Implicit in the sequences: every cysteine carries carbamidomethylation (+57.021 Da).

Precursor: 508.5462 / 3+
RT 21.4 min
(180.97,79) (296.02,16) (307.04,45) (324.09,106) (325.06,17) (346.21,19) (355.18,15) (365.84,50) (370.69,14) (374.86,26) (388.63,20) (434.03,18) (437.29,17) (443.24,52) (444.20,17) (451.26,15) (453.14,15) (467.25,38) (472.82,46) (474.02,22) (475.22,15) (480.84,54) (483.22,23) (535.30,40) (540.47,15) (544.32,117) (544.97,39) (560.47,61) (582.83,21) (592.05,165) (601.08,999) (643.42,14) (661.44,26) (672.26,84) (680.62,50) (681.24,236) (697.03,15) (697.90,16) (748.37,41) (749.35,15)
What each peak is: 324.09 [b2]; 365.84 [y7-H2O^2+]; 374.86 [y7^2+]; 443.24 [y8^2+]; 483.22 [y5-H2O]; 535.30 [y10-H2O^2+]; 544.32 [y10^2+]; 592.05 [y11-H2O^2+]; 601.08 [y11^2+]; 661.44 [y6]; 672.26 [y12-NH3^2+ or y12-H2O^2+]; 681.24 [y12^2+]; 748.37 [y7]; 749.35 [y7 isotope]
Match: YCLSDHSCPGAEK
Est. probability: 0.99
Mods: only the fixed ones | Chemical formula: C62H94N18O23S2 | Precursor error: -0.8 ppm | Matched intensity: 74% | Bond coverage: 6 of 12 | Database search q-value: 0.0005

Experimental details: Sample origin: Gallus gallus. Experimental condition: strain: Lohmann Tradition laying hens; material: egg vitelline membrane; time: 28 days storage; treatment: storage at 4 °C. The enzyme used for digestion was trypsin. The measurements were made on LTQ Orbitrap Velos. Low-resolution MS/MS; allow 0.5 m/z on fragment masses.